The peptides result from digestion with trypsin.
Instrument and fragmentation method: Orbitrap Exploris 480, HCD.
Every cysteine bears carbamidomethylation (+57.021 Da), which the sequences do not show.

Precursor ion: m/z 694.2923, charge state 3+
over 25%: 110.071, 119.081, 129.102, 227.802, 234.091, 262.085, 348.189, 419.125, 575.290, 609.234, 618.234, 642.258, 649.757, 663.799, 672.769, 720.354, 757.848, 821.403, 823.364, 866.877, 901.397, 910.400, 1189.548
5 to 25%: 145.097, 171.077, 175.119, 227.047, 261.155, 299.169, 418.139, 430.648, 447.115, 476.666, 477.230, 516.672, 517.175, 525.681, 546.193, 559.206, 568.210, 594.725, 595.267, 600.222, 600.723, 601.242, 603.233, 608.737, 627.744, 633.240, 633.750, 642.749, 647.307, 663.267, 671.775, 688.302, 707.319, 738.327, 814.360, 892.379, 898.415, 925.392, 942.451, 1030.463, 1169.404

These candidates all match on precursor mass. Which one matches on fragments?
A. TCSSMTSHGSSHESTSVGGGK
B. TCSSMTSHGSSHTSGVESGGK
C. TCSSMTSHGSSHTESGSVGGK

TCSSMTSHGSSHTSGVESGGK (B).

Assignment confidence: 0.99
Peak assignments: 110.071 (imm. H), 129.102 (y1-H2O+), 234.091 (a2+), 261.155 (y3+), 262.085 (b2+), 348.189 (y4+), 418.139 (b4-H2O+), 477.230 (y5+), 595.267 (y13++), 663.799 (y14++), 688.302 (parent-H2O+++), 707.319 (y15++), 720.354 (y8+), 757.848 (y16++), 814.360 (y17-H2O++), 821.403 (y9+), 823.364 (y17++), 866.877 (y18++), 901.397 (y19-H2O++), 910.400 (y19++), 1189.548 (y13+)